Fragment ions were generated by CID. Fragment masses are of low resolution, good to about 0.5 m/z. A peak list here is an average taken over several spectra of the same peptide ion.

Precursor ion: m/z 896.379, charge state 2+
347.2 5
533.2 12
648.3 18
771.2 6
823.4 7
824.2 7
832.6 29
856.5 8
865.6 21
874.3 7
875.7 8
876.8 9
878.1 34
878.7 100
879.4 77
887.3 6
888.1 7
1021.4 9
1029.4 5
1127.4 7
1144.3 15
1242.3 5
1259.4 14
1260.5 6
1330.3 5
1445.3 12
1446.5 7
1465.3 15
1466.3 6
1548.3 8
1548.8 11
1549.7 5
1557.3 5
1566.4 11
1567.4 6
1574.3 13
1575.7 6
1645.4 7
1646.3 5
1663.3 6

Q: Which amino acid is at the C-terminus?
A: Lysine, K.

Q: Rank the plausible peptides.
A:
* KPTSNNEEEDDADEAK (99%)

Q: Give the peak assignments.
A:
| m/z | ion |
|---|---|
| 347.2 | y3+ +EAK |
| 533.2 | y5+ +AD |
| 648.3 | y6+ +D |
| 1021.4 | y9+ +EED |
| 1465.3 | y13+ |
| 1566.4 | y14+ +T |
| 1663.3 | y15+ +P |
| 832.6 | y15++ |
| 771.2 | b7+ |
| 1029.4 | b9+ +EE |
| 1144.3 | b10+ +D |
| 1259.4 | b11+ +D |
| 1330.3 | b12+ +A |
| 1445.3 | b13+ +D |
| 1574.3 | b14+ +E |
| 874.3 | y8-H2O+ |
| 1548.3 | y14-H2O+ |
| 1127.4 | b10-NH3+ |
| 1242.3 | b11-NH3+ |
| 1557.3 | b14-NH3+ |
| 887.3 | prec-H2O++ |
| 1260.5 | b11+ 13C |
| 1446.5 | b13+ 13C |
| 1466.3 | y13+ 13C |
| 1567.4 | y14+ 13C |

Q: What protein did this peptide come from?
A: Uncharacterized protein C663.15c (SPCC663.15c, O74521), residues 130 to 145.

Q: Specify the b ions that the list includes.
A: b7, b9, b10, b11, b12, b13 and b14.

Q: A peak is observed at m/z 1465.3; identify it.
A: The ion y13+ accounts for m/z 1465.3: the last 13 residues (SNNEEEDDADEAK), charge 1+.